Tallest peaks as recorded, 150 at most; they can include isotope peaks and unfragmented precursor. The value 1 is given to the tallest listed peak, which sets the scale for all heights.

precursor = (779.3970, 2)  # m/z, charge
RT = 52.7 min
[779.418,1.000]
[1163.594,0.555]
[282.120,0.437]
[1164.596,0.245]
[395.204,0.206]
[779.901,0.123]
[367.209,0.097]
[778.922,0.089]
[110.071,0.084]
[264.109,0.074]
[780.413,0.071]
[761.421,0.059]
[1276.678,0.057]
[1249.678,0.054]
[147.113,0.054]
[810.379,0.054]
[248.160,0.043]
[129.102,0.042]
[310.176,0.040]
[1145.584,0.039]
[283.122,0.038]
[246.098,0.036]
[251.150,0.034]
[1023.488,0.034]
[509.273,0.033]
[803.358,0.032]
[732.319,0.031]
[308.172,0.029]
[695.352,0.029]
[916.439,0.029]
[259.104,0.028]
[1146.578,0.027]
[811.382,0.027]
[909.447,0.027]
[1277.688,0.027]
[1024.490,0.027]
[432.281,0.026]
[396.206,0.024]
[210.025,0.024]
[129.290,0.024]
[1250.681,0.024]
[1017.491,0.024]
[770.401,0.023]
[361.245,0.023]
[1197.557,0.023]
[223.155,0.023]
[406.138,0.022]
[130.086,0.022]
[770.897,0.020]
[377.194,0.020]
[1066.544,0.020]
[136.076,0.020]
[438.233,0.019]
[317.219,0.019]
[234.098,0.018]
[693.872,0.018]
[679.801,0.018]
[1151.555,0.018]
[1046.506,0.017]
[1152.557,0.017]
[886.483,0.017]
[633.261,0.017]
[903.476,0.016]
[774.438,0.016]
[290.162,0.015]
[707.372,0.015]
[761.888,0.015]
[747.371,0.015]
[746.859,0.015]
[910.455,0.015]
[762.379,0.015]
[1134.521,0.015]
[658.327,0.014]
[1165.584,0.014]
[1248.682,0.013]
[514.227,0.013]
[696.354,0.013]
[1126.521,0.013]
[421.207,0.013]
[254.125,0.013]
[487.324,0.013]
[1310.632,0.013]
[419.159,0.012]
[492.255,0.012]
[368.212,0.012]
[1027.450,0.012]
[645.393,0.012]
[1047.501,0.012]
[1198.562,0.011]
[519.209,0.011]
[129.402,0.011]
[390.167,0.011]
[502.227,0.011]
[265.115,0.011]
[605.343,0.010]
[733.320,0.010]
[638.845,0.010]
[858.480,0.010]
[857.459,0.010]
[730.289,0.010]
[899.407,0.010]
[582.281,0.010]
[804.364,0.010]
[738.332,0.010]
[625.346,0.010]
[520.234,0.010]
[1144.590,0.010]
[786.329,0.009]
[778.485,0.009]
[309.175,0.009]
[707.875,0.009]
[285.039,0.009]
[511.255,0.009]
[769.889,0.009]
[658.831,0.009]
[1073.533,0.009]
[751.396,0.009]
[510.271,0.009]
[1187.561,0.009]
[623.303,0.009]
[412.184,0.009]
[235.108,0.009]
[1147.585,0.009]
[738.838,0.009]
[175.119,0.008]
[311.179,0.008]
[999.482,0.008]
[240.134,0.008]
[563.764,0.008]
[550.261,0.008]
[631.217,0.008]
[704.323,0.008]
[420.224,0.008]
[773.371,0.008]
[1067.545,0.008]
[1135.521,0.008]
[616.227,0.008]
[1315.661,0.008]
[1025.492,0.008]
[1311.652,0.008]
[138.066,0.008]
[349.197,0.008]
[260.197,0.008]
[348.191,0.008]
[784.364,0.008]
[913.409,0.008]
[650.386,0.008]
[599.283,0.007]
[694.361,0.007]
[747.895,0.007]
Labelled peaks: 147.113 y1 +K; 248.160 y2 +T; 361.245 y3 +L; 432.281 y4 +A; 645.393 y6 +NV; 774.438 y7 +E; 903.476 y8 +E; 1066.544 y9 +Y; 1163.594 y10 +P; 1276.678 y11 +L; 638.845 y11(2+); 707.372 y12(2+) +H; 282.120 b3 +GSH; 395.204 b4 +L; 492.255 b5 +P; 784.364 b7 +YE; 913.409 b8 +E; 1027.450 b9 +N; 514.227 b9(2+); 1126.521 b10 +V; 563.764 b10(2+); 1197.557 b11 +A; 599.283 b11(2+); 1310.632 b12 +L; 129.102 y1-H2O; 130.086 y1-NH3; 1145.584 y10-H2O; 264.109 b3-H2O; 377.194 b4-H2O; 254.125 a3; 367.209 a4; 770.401 p-H2O(2+); 223.155 internal-HL-CO; 251.150 internal-HL; 390.167 internal-PYE; 519.209 internal-PYEE; 732.319 internal-PYEENV; 110.071 imm H; 136.076 imm Y; 265.115 b3-H2O 13C; 283.122 b3 13C; 368.212 a4 13C; 396.206 b4 13C; 707.875 y12(2+) 13C; 733.320 internal-PYEENV 13C; 770.897 p-H2O(2+) 13C; 1067.545 y9 13C; 1146.578 y10-H2O 13C; 1147.585 y10-H2O 13C2; 1164.596 y10 13C; 1198.562 b11 13C; 1277.688 y11 13C
Candidate peptides:
1. GSHLPYEENVALTK: 99%
Molecular formula: C69H108N18O23 | Calculated monoisotopic mass: 1556.7835 Da | Precursor mass error: -2.6 ppm | Matched intensity: 49% | Backbone bonds with an ion: 12 of 13

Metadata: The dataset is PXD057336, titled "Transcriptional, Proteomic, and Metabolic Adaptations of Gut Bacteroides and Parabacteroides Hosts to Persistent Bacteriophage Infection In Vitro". The peptides result from digestion with trypsin. Run on Orbitrap Exploris 480, fragmented with HCD.